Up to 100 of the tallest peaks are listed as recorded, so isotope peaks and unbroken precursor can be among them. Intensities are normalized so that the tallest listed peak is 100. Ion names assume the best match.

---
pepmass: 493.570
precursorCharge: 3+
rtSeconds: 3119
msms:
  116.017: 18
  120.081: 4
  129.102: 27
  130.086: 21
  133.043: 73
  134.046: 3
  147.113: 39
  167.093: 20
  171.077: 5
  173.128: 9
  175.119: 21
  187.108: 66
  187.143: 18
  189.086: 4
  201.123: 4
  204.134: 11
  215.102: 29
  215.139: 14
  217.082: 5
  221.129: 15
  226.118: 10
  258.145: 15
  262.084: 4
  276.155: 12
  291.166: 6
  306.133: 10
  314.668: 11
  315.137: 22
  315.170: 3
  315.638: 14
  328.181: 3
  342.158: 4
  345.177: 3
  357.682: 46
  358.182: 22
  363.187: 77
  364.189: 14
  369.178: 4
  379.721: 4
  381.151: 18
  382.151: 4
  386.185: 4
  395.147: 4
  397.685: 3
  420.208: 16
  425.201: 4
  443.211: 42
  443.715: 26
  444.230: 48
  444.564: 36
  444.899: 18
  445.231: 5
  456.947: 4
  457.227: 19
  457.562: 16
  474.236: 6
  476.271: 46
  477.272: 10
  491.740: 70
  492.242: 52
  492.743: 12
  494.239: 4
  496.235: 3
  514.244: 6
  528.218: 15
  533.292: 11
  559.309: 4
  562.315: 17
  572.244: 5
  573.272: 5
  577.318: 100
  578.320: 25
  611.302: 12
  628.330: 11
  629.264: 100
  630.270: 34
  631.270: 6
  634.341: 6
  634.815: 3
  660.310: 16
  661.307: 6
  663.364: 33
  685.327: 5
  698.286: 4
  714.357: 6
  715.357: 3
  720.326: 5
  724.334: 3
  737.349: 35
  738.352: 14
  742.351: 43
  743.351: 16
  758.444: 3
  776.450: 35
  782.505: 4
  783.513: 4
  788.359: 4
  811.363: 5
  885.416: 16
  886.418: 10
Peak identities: none made
Shortlist: no confident match
Observed mass: 1477.688 Da

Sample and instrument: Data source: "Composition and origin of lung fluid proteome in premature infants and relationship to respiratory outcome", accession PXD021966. Organism of origin: Homo sapiens. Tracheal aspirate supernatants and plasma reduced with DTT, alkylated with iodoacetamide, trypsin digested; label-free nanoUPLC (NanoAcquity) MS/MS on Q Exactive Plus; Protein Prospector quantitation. Experimental condition: material: blood plasma; clinical group: intubated premature infant with lung injury. enzyme=trypsin. The fragmentation method was HCD.